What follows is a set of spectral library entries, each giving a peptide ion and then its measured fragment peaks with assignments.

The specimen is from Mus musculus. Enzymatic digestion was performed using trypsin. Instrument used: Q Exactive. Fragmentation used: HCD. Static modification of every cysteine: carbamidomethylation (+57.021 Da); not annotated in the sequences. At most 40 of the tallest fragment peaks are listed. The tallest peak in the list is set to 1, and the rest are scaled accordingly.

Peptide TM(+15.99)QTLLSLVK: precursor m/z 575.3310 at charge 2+
84.045 <0.22> <imm Q-NH3>
84.081 <0.22> <imm K-NH3>
86.097 <1.00> <imm L/I>
91.780 <0.09>
101.071 <0.20> <imm Q>
110.072 <0.09>
120.081 <0.36>
129.102 <0.54> <y1-H2O>
130.086 <0.26> <y1-NH3>
136.076 <0.18>
147.113 <0.46> <y1>
150.055 <0.32>
151.063 <0.25>
157.097 <0.33>
157.133 <0.19>
159.091 <0.17>
167.082 <0.10>
168.066 <0.14>
173.129 <0.11>
175.119 <0.15>
183.149 <0.14>
185.092 <0.32> <b2-CH4SO>
201.123 <0.20>
213.087 <0.12>
214.053 <0.67>
228.171 <0.10> <y2-H2O>
246.181 <0.10> <y2>
249.090 <0.50> <b2>
377.150 <0.09> <b3>
446.296 <0.23> <y4>
543.329 <0.17> <parent-CH4SO++>
559.381 <0.14> <y5>
657.345 <0.20>
672.466 <0.13> <y6>
709.331 <0.21>
750.383 <0.13>
773.508 <0.20> <y7>
822.412 <0.09>
884.545 <0.17> <y8-NH3>
901.573 <0.38> <y8>
Reliability: 0.99

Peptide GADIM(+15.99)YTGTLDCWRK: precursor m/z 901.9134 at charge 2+
180.103 <0.13>
201.123 <0.19> <DI-CO internal>
229.118 <0.15> <DI internal>
244.092 <0.61> <b3>
246.729 <0.13>
261.126 <0.14> <IM(+15.99) internal>
283.111 <0.15>
303.719 <0.13>
329.181 <0.40> <a4>
341.052 <0.13>
352.711 <0.13>
357.175 <0.30> <b4>
369.332 <0.13>
399.153 <0.21>
470.189 <0.24>
471.247 <0.18>
491.039 <0.14>
494.664 <0.16>
504.212 <0.32> <b5>
603.271 <0.14>
649.326 <0.58> <y4>
691.829 <0.17>
748.371 <0.16>
764.350 <0.28> <y5>
771.379 <0.20>
800.446 <0.16>
852.395 <0.19>
869.914 <1.00> <parent-CH4SO++>
870.587 <0.17>
878.431 <0.19>
898.370 <0.20>
941.483 <0.32>
1035.506 <0.74> <y8>
1136.554 <0.98> <y9>
1247.521 <0.22>
1299.636 <0.70>
1300.617 <0.60>
1382.640 <0.47>
1383.661 <0.26>
1446.656 <0.42> <y11>
Reliability: 0.99